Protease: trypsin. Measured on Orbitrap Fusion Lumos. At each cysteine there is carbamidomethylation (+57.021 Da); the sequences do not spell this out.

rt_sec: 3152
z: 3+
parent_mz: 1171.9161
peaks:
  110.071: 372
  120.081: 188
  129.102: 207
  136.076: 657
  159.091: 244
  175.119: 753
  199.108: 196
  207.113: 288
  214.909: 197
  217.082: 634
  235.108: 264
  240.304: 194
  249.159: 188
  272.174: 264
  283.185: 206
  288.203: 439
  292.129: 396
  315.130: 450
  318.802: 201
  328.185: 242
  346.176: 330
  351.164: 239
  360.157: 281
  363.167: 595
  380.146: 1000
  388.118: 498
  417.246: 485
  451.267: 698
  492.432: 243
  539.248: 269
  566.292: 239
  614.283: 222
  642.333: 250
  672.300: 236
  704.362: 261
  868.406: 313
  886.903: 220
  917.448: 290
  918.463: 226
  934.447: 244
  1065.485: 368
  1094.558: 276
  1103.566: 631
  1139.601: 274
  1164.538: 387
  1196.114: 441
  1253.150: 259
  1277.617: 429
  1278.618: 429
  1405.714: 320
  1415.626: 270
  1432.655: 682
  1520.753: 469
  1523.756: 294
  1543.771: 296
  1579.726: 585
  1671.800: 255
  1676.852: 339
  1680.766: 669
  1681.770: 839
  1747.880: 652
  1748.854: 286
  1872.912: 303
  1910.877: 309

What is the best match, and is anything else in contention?
SEYIQEM(+15.99)IIGQPTFLAGVDKLTETETADELR (prob. 99%)

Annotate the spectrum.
[(120.081, "immonium F"), (136.076, "immonium Y"), (175.119, "y_1"), (217.082, "b_2"), (288.203, "y_2"), (346.176, "internal PTF"), (380.146, "b_3"), (417.246, "y_3"), (704.362, "y_6"), (934.447, "y_8"), (1094.558, "y_20-H2O 2+"), (1103.566, "y_20 2+"), (1164.538, "y_10"), (1196.114, "y_22 2+"), (1277.617, "y_11"), (1278.618, "y_11 iso1"), (1405.714, "y_12"), (1520.753, "y_13"), (1747.880, "y_16"), (1748.854, "b_15-H2O")]

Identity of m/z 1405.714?
The annotation at m/z 1405.714 is y_12, which stands for the last 12 residues (KLTETETADELR), charge 1+.